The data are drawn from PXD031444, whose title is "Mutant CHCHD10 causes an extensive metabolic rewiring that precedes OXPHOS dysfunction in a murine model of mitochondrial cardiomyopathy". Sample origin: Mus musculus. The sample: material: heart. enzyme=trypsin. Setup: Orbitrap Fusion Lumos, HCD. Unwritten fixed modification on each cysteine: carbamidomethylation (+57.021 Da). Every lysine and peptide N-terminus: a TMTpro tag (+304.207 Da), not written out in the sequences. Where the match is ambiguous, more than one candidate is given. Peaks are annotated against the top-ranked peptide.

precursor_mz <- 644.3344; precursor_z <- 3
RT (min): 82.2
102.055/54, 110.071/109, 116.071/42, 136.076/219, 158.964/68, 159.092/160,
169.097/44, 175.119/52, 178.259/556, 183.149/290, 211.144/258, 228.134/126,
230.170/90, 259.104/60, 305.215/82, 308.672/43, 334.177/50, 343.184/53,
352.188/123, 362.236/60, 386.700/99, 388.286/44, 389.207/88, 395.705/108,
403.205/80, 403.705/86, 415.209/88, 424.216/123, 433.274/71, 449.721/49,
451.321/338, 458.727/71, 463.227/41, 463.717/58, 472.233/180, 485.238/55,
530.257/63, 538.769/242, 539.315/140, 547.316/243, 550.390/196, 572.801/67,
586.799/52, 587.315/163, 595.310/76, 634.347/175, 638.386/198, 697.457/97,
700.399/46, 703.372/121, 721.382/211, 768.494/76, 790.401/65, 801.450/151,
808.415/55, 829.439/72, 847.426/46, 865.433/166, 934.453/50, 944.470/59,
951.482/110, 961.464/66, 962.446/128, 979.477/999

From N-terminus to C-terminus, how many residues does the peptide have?
A total of 13 residues.

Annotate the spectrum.
imm. E = 102.055, imm. Y = 136.076, imm. W = 159.092, y1 = 175.119, intact tag = 305.215, b2 = 539.315, y5 = 587.315, b3 = 638.386, y6 = 700.399, b4 = 801.450, y7 = 829.439, y8 = 944.470

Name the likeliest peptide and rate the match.
YAVYWDELPSEVR
Probability: 99%
Other possibilities: nothing close

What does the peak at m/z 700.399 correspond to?
Assignment for m/z 700.399: y6, i.e. the last 6 residues (LPSEVR), charge 1+.